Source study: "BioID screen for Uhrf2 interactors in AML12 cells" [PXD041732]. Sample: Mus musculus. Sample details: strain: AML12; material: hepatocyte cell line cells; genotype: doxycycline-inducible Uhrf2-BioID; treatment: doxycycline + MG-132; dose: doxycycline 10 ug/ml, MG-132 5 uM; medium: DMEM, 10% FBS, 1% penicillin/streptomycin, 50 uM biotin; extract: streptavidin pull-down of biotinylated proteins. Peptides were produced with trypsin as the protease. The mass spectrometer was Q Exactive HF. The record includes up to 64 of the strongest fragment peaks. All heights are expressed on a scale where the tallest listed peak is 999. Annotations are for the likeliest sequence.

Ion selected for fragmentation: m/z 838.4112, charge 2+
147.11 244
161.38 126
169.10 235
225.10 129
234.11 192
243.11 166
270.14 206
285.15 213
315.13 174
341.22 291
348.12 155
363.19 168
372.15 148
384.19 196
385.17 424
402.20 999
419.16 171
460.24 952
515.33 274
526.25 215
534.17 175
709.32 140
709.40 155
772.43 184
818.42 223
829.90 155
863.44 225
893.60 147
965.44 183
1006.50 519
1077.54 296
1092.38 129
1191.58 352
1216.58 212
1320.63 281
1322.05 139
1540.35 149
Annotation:
y1 +K	147.11
y3 +SE	363.19
y4 +P	460.24
y7 +TKE	818.42
y9 +ST	1006.50
y10 +A	1077.54
y11 +N	1191.58
y12 +E	1320.63
b3 +IGN	285.15
b12	1216.58
precursor-NH3++	829.90
int GNA	243.11
int NAE	315.13
int GNAE	372.15
Best hit: IGNAENASTTKEPSEK
Probability correct: 99%
Modified residues: none
Elemental formula: C68H114N20O29
Matched intensity: 44%
Protein match: E3 ubiquitin-protein ligase RBBP6 (Rbbp6, P97868)
Taxon: Mus musculus
Stretches of unproven order: I1-N3, S8-T9, T10-E12, S14-E15